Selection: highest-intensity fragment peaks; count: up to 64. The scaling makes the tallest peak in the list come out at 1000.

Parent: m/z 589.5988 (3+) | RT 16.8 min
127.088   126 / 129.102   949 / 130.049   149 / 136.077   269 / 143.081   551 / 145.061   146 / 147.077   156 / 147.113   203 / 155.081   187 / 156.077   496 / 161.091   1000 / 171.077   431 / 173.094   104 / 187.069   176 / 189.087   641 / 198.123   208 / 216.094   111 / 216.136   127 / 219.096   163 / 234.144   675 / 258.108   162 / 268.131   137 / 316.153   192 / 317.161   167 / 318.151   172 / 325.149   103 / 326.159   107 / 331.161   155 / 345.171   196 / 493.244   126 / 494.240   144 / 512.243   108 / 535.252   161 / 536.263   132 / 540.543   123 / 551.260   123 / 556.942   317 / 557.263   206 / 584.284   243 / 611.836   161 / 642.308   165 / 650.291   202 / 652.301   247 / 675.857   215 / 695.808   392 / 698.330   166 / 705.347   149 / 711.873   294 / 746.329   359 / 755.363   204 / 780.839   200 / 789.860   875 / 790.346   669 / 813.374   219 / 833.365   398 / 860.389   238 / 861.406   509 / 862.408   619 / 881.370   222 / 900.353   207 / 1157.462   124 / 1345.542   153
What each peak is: 129.102: y1-H2O, 136.077: imm(Y), 147.113: y1, 161.091: a2, 171.077: b2-H2O, 173.094: y3-H2O++, 189.087: b2, 216.136: y2-H2O, 234.144: y2, 258.108: b3-H2O, 345.171: y3-H2O, 493.244: y4-NH3, 652.301: y11++, 695.808: y12++, 698.330: y6, 746.329: y13++, 780.839: y14-H2O++, 789.860: y14++, 813.374: y7, 833.365: y15++
Best hit: TSSTSYNRGDSTFESK - 0.99
PTMs: none; Elemental formula: C72H111N21O31; Calculated monoisotopic mass: 1765.7755 Da; Mass error: -0.5 ppm; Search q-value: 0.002; Source protein: Fibrinogen alpha chain (FGA, P02671); Position in protein: 584-599; Order taken from the database: Y6-G9, S11-E14

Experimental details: The sample comes from Homo sapiens. The sample: material: blood serum; clinical group: healthy; extract: endogenous peptides (below 10 kDa ultrafiltrate, C18 desalted). Keep in mind that nobody digested this sample with a protease before measuring it. For these measurements the instrument was Q Exactive HF.